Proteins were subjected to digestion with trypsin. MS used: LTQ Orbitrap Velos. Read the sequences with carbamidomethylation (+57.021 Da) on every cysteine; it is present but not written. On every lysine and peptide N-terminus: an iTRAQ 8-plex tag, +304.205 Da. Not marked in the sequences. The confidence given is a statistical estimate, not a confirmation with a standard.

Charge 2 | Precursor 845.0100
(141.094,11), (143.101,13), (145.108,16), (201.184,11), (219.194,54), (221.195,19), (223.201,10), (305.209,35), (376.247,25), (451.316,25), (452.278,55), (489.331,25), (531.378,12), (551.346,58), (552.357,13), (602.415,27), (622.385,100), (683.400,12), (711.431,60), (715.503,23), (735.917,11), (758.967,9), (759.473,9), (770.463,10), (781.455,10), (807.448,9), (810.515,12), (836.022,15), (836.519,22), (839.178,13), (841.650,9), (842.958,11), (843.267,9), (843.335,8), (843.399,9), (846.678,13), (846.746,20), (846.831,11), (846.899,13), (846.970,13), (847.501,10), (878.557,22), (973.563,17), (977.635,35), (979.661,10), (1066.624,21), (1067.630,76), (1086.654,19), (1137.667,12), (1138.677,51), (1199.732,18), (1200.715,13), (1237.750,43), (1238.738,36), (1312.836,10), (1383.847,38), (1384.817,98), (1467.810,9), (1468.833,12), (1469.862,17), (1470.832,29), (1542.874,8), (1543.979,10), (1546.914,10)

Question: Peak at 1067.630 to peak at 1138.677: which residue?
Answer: The gap amounts to 71.047; the matching residue is alanine (A) at residue mass 71.037.

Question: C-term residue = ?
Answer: Lysine, written K.

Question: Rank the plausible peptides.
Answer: FVAPSLFATK
Probability: 99%

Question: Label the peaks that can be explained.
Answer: 451.32 [y_1] | 552.36 [y_2] | 770.46 [y_4] | 1067.63 [y_7] | 1138.68 [y_8] | 1237.75 [y_9] | 452.28 [b_1] | 551.35 [b_2] | 622.39 [b_3] | 1066.62 [b_7] | 1137.67 [b_8] | 836.02 [prec-H2O++] | 305.21 [whole tag] | 836.52 [prec-H2O++ isotope]

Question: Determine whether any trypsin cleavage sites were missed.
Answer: Missed sites: 0.

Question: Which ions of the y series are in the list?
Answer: y1, y2, y4, y7, y8 and y9.